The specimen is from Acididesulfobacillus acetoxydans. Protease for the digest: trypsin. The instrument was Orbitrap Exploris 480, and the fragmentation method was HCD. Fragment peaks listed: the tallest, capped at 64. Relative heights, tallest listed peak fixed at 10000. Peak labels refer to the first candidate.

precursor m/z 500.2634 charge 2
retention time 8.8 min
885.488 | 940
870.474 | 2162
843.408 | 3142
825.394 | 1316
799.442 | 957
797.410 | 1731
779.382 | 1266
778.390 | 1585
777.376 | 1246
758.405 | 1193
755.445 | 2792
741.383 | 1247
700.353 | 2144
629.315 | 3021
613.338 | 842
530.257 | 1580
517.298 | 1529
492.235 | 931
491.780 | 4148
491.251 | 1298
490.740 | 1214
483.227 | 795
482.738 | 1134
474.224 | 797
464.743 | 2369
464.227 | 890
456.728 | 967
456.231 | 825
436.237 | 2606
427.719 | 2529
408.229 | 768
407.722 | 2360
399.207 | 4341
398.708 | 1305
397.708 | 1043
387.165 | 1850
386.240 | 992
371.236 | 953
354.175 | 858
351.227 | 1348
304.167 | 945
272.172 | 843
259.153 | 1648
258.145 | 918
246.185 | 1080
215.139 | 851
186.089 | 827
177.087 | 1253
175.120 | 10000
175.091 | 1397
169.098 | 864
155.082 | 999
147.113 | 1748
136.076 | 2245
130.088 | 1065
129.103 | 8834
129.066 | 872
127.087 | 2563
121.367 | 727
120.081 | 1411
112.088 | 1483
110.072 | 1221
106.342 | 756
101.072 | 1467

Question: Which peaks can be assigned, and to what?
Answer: 175.120: y1, 517.298: y3, 407.722: y6++, 436.237: y7++, 464.743: y8++, 129.066: b2, 186.089: b3, 354.175: b5, 483.227: b6, 825.394: b8, 629.315: y4-NH3, 700.353: y5-NH3, 797.410: y6-NH3, 398.708: y6-H2O++, 399.207: y6-NH3++, 427.719: y7-NH3++, 456.231: y8-NH3++, 101.072: a2, 491.251: precursor-H2O++, 112.088: imm R-NH3

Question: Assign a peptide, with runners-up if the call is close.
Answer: AGGPAEWRR
ID confidence: 0.98